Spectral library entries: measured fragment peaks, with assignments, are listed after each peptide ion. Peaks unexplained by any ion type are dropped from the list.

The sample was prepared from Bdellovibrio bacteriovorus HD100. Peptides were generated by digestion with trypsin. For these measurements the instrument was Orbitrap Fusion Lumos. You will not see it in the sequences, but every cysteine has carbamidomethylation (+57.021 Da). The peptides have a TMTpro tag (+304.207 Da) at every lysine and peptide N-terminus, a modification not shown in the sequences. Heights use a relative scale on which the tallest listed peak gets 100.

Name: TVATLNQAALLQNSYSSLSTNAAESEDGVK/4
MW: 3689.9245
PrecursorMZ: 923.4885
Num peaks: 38
217.08 3 ES internal
242.15 5 LQ internal
243.11 12 NQ internal
271.14 2 QAA internal
287.13 3 TNA internal
305.21 3 tag ion
314.14 5 NQA internal
356.19 4 LNQ internal
374.17 3 STNA internal
385.18 3 NQAA internal
406.26 4 b1+
451.32 100 y1+
550.39 14 y2+
576.37 24 b3+
607.41 42 y3+
659.40 9 b4-H2O+
677.41 30 b4+
722.44 33 y4+
772.49 5 b5-H2O+
790.50 34 b5+
833.47 4 y5-H2O+
851.48 11 y5+
904.54 19 b6+
920.50 3 y6-H2O+
938.51 27 y6+
1032.60 10 b7+
1049.54 5 y7-H2O+
1067.55 16 y7+
1103.64 15 b8+
1138.59 14 y8+
1157.65 3 b9-NH3+
1174.67 21 b9+
1209.62 6 y9+
1287.75 13 b10+
1323.67 3 y10+
1400.84 8 b11+
1424.73 3 y11+
1511.75 5 y12+
Conf.: 99%

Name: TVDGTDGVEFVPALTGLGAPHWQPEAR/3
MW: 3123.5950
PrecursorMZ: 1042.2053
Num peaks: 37
120.08 38 immonium F
246.16 15 y2+
282.18 9 PAL internal
401.16 7 DGVE internal
406.26 18 b1+
462.23 8 y7++
472.25 43 y4+
505.33 20 b2+
510.75 13 y8++
574.78 8 y10++
600.31 24 y5+
620.35 35 b3+
677.38 15 b4+
778.42 15 b5+
786.38 25 y6+
850.94 39 y16++
893.45 36 b6+
900.48 7 y17++
923.44 8 y7+
950.47 99 b7+
1003.46 8 y8-NH3+
1020.50 66 y8+
1049.54 37 b8+
1148.55 47 y10+
1178.58 75 b9+
1261.63 10 y11+
1297.66 9 a10+
1318.66 27 y12+
1325.65 46 b10+
1396.71 8 a11+
1406.72 7 b11-H2O+
1419.71 28 y13+
1424.72 34 b11+
1532.80 14 y14+
1603.83 13 y15+
1683.86 7 y16-NH3+
1700.88 100 y16+
Conf.: 99%

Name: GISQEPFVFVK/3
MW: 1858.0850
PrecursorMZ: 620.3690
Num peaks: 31
120.08 13 immonium F
217.13 29 PF-CO internal
219.15 9 FV-CO internal
245.13 23 PF internal
247.14 4 FV internal
305.21 6 tag ion
344.20 8 PFV internal
345.14 2 SQE internal
362.24 10 b1+
447.33 6 a2+
451.32 74 y1+
475.32 31 b2+
491.26 3 PFVF internal
544.34 8 b3-H2O+
550.39 47 y2+
562.35 18 b3+
662.41 6 a4+
672.40 5 b4-H2O+
690.41 34 b4+
697.46 53 y3+
791.46 13 a5+
796.53 13 y4+
801.44 2 b5-H2O+
802.43 4 b5-NH3+
819.45 100 b5+
916.50 2 b6+
943.59 2 y5+
1035.58 4 a7+
1040.64 2 y6+
1063.57 11 b7+
1162.64 2 b8+
Conf.: 99%

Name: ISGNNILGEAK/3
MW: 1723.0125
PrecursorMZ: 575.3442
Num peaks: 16
305.21 10 tag ion
418.30 31 b1+
451.32 35 y1+
505.33 13 b2+
522.36 33 y2+
562.35 11 b3+
651.40 9 y3+
676.40 38 b4+
690.41 3 y4-H2O+
708.42 54 y4+
762.44 10 a5+
773.41 5 b5-NH3+
790.44 100 b5+
821.50 20 y5+
875.52 7 a6+
903.52 17 b6+
Conf.: 99%

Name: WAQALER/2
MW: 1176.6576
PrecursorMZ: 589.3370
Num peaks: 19
271.14 20 AQA internal
287.13 17 y2-NH3+
304.16 13 y2+
305.21 49 tag ion
400.22 18 y3-NH3+
417.24 14 y3+
463.30 18 a1+
471.26 12 y4-NH3+
488.28 25 y4+
491.29 45 b1+
562.33 50 b2+
599.32 16 y5-NH3+
616.34 15 y5+
670.36 10 y6-NH3+
687.38 50 y6+
690.39 90 b3+
733.43 16 a4+
761.43 100 b4+
874.51 30 b5+
Conf.: 99%